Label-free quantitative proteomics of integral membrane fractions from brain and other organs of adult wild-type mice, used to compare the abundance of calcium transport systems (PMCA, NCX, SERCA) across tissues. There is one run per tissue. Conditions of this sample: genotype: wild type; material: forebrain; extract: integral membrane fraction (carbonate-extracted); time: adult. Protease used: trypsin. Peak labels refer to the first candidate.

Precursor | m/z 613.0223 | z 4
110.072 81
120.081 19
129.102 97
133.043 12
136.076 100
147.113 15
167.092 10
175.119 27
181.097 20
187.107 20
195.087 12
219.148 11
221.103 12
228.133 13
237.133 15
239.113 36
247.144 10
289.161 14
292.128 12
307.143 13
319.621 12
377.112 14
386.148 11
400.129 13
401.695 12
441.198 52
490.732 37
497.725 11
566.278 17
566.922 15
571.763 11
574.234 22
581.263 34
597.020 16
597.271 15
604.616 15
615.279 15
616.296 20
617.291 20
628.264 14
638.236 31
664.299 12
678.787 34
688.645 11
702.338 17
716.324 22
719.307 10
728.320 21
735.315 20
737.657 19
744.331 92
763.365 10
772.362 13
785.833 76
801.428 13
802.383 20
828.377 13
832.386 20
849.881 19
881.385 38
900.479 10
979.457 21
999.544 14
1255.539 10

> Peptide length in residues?
The peptide has 19 residues.

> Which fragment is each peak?
110.072 -> imm(H); 133.043 -> imm(C(cam)); 136.076 -> imm(Y); 175.119 -> y1; 221.103 -> b2-H2O; 237.133 -> int VH; 239.113 -> b2; 319.621 -> b5 2+; 377.112 -> int TC[Carbamidomethyl]D; 386.148 -> b3; 400.129 -> int M[Oxidation]HD; 441.198 -> y6 2+; 490.732 -> y7 2+; 497.725 -> b8 2+; 566.922 -> y13 3+; 574.234 -> b5-CH4SO; 581.263 -> y4; 597.020 -> p-CH4SO 4+; 597.271 -> p-CH4SO 4+ isotope; 604.616 -> y14 3+; 628.264 -> y9 2+; 638.236 -> b5; 678.787 -> y10 2+; 688.645 -> y16 3+; 719.307 -> y11-H2O 2+; 728.320 -> y11 2+; 735.315 -> b12 2+; 737.657 -> y17 3+; 744.331 -> y5; 785.833 -> y12 2+; 849.881 -> y13 2+; 881.385 -> y6

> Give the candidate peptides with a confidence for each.
THM[Oxidation]HDLKDVTC[Carbamidomethyl]DVHYENYR
Est. probability: 99%